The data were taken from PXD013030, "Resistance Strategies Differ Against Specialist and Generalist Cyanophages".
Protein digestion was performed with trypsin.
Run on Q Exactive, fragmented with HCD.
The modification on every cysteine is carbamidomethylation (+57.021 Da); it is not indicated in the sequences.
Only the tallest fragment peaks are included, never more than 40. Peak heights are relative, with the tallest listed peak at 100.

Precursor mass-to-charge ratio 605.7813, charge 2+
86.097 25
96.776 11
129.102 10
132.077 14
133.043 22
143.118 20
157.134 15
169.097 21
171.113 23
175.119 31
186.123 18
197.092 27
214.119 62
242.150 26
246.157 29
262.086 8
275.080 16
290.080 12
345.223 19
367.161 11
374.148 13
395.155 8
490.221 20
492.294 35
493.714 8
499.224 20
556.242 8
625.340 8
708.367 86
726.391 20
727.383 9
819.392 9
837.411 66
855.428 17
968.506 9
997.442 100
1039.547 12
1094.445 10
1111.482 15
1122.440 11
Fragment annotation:
* 175.119 = y1
* 246.157 = y2
* 345.223 = y3
* 492.294 = y4
* 708.367 = y6
* 837.411 = y7
* 997.442 = y8
* 499.224 = y8++
* 1111.482 = y9
* 556.242 = y9++
* 214.119 = b2
* 374.148 = b3
* 819.392 = y7-H2O
* 490.221 = y8-H2O++
* 197.092 = b2-NH3
* 186.123 = a2
* 143.118 = VA-CO internal
* 171.113 = VA internal
* 262.086 = CE-CO internal
* 275.080 = NC internal
* 290.080 = CE internal
* 133.043 = imm C(cam)
Candidate peptides:
1) VNCETDFVAR	99%
Mods: only the fixed ones
Formula: C50H79N15O18S
Intensity explained: 73%
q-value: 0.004